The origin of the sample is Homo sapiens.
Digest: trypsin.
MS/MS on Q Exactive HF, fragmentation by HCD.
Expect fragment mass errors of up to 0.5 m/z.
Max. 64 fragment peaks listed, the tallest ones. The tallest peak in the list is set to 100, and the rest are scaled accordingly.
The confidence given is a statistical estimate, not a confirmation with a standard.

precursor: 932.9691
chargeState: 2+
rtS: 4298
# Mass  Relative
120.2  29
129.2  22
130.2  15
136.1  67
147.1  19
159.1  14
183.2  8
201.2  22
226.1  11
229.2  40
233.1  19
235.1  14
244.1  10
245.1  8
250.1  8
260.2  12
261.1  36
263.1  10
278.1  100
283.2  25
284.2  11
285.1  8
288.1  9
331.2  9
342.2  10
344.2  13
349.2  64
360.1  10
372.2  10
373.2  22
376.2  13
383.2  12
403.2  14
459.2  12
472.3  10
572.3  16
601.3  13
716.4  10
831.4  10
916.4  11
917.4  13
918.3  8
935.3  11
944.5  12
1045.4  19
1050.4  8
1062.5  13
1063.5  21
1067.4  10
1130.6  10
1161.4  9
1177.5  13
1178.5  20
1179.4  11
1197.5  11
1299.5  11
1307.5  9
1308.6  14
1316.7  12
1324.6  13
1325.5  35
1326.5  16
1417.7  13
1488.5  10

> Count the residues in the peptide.
Residue count: 16.

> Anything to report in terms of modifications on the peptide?
No, none.

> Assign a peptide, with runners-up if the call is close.
YNAVTGEWLDDEVLIK
Confidence in the match: near certain, 99%

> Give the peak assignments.
147.1 y1, 159.1 immonium W, 250.1 a2, 260.2 y2, 261.1 b2-NH3, 278.1 b2, 331.2 b3-H2O, 349.2 b3, 373.2 y3, 472.3 y4, 601.3 y5, 716.4 y6, 831.4 y7, 944.5 y8, 1130.6 y9, 1316.7 y11, 1417.7 y12

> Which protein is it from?
Eukaryotic elongation factor 2 kinase (EEF2K, O00418), residues 117 to 132.

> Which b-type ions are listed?
b2 and b3.

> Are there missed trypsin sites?
No, none.